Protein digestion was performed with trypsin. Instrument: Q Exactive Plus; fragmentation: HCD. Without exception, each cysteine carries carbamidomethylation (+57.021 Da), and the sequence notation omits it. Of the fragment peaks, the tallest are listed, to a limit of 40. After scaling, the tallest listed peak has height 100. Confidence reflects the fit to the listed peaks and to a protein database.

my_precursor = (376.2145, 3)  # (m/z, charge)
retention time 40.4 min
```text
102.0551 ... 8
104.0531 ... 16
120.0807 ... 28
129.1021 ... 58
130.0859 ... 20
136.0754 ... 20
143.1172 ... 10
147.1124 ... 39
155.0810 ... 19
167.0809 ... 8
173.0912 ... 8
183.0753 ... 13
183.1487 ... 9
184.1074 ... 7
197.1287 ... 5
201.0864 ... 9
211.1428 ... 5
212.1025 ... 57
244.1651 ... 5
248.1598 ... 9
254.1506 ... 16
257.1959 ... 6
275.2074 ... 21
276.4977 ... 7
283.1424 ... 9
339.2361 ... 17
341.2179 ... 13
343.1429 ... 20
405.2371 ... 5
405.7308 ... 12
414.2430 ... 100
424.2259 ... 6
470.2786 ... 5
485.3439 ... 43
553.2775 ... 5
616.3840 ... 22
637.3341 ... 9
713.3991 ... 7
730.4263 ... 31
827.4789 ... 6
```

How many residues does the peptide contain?
10 residues long.

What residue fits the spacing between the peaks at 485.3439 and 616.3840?
The step is 131.0401; methionine (M) has residue mass 131.0405 and matches it.

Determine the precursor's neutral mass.
Multiplying (m/z − 1.00728) by 3 gives a neutral mass of 1125.622 Da.

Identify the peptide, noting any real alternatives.
1. EAVPNMPIKK 99%

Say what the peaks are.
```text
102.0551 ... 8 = a1
104.0531 ... 16 = imm. M
120.0807 ... 28 = unassigned
129.1021 ... 58 = y1-18
130.0859 ... 20 = y1-17
136.0754 ... 20 = unassigned
143.1172 ... 10 = unassigned
147.1124 ... 39 = y1
155.0810 ... 19 = unassigned
167.0809 ... 8 = unassigned
173.0912 ... 8 = a2
183.0753 ... 13 = b2-18
183.1487 ... 9 = internal PI-28
184.1074 ... 7 = internal PN-28
197.1287 ... 5 = internal VP
201.0864 ... 9 = b2
211.1428 ... 5 = internal PI
212.1025 ... 57 = internal PN
244.1651 ... 5 = unassigned
248.1598 ... 9 = unassigned
254.1506 ... 16 = unassigned
257.1959 ... 6 = y2-18
275.2074 ... 21 = y2
276.4977 ... 7 = y7^3
283.1424 ... 9 = unassigned
339.2361 ... 17 = internal PIK
341.2179 ... 13 = unassigned
343.1429 ... 20 = internal PNM
405.2371 ... 5 = unassigned
405.7308 ... 12 = y7-17^2
414.2430 ... 100 = y7^2
424.2259 ... 6 = unassigned
470.2786 ... 5 = internal MPIK
485.3439 ... 43 = y4
553.2775 ... 5 = internal PNMPI
616.3840 ... 22 = y5
637.3341 ... 9 = unassigned
713.3991 ... 7 = y6-17
730.4263 ... 31 = y6
827.4789 ... 6 = y7
```